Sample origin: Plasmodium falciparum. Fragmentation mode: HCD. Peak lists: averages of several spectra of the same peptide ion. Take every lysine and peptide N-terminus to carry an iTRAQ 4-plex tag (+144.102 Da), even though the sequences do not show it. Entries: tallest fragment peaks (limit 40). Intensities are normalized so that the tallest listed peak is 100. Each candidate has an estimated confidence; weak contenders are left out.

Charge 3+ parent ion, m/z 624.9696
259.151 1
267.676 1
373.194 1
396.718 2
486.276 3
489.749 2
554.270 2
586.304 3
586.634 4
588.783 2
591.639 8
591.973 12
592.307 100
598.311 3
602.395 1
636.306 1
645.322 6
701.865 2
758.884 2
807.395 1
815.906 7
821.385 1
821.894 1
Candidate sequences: {"NNIIS[Phospho]EGEEESRK": 0.99}
Mods: phosphorylation on S5 | Molecular formula: C68[13C]6H126N21[15N]2O31P | Share of listed intensity explained: 74% | Bond coverage: 7 of 12
Fragment ions:
259.151 1 b1
267.676 1 y3++
373.194 1 b2
396.718 2 y5++
486.276 3 b3
489.749 2 y7++
554.270 2 y8++
586.304 3 unknown
586.634 4 unknown
588.783 2 y9-H3PO4++
591.639 8 unknown
591.973 12 unknown
592.307 100 parent-H3PO4+++
598.311 3 unknown
602.395 1 unknown
636.306 1 unknown
645.322 6 y10-H3PO4++
701.865 2 y11-H3PO4++
758.884 2 y12-H3PO4++
807.395 1 unknown
815.906 7 unknown
821.385 1 unknown
821.894 1 unknown